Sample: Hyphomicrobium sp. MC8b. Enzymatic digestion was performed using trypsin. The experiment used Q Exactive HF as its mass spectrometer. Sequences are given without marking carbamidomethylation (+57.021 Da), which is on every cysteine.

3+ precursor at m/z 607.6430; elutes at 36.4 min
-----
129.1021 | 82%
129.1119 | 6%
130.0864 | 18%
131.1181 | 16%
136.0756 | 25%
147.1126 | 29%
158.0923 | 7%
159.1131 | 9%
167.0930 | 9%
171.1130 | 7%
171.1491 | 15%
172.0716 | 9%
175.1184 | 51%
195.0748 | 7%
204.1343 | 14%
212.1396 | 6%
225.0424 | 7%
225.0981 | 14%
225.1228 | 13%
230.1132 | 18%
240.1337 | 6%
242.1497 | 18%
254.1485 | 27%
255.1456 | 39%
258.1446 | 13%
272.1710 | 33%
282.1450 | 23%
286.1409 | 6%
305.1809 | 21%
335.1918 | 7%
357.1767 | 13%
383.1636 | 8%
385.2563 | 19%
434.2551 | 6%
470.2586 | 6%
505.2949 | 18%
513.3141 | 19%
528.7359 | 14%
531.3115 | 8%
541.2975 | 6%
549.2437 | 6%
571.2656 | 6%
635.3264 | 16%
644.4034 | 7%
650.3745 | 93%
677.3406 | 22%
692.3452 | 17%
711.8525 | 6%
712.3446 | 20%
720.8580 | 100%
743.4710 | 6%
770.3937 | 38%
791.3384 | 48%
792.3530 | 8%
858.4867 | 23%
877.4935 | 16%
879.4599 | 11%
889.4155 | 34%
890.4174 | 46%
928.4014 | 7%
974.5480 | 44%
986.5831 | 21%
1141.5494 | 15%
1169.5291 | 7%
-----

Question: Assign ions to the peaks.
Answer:
ion	m/z
y1 +R	175.12
y2 +P	272.17
y3 +L	385.26
y4 +Q	513.31
y5 +H	650.37
y10++	635.33
y11++ +N	692.35
y12++ +G	720.86
y13++ +V	770.39
b3 +(-17.03)-QAV	282.15
y1-NH3	158.09
y2-NH3	255.15
y12-H2O++	711.85
y12-NH3++	712.34
a3	254.15
int. AV	171.11
int. GN	172.07
int. YRND	549.24
imm(R)	129.11
imm(Y)	136.08

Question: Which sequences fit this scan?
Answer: (-17.03)-QAVVGNAYRNDHQLPR
Posterior probability: 99%
Also possible: -
Another precursor seems to contribute: IQPSATIAVSTK, charge 2, m/z 608.35; its peaks: y1 147.11, b2 242.15, y3 335.19, y5 505.29, y9 877.49, y10 974.55